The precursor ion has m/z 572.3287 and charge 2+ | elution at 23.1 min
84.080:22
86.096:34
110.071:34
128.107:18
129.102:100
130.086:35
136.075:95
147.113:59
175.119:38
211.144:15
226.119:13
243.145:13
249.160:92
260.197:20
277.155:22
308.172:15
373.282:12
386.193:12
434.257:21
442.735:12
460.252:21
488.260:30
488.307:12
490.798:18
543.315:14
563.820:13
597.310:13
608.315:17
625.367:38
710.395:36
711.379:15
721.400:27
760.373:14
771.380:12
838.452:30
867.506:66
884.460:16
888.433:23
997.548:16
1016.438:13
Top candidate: YINKHDLLK - 0.99
Modifications: none
Calculated monoisotopic mass: 1142.6448 Da
Explained intensity: 69%
Backbone bonds with an ion: 7 of 8
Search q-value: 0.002
Fragment matches: Imm-K-17 84.080; Imm-L/I 86.096; Imm-H 110.071; y1-18 129.102; y1-17 130.086; Imm-Y 136.075; y1 147.113; int(NK) 243.145; a2 249.160; y2 260.197; b2 277.155; y3 373.282; b6^2 386.193; y7^2 434.257; b7^2 442.735; y4 488.307; y8^2 490.798; parent-17^2 563.820; y5 625.367; b6 771.380; y7 867.506; b7 884.460; b8 997.548

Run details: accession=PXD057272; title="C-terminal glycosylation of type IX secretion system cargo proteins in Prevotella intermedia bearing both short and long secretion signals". Sample species: Prevotella intermedia ATCC 25611 = DSM 20706. Anaerobic culture 24 h; membrane, vesicle and culture fluid fractions; partial TFMS deglycosylation; SDS-PAGE into 12 gel segments, in-gel trypsin digestion; nanoLC-MS/MS on Orbitrap Fusion Lumos with FAIMS (-25/-45 V), HCD and targeted CID. Sample details: strain: ATCC 25611; medium: brain-heart infusion and tryptic soy broth with hemin, vitamin K and cysteine; time: 24 h growth. Digestion was done with trypsin. Analysis was carried out on Orbitrap Fusion Lumos.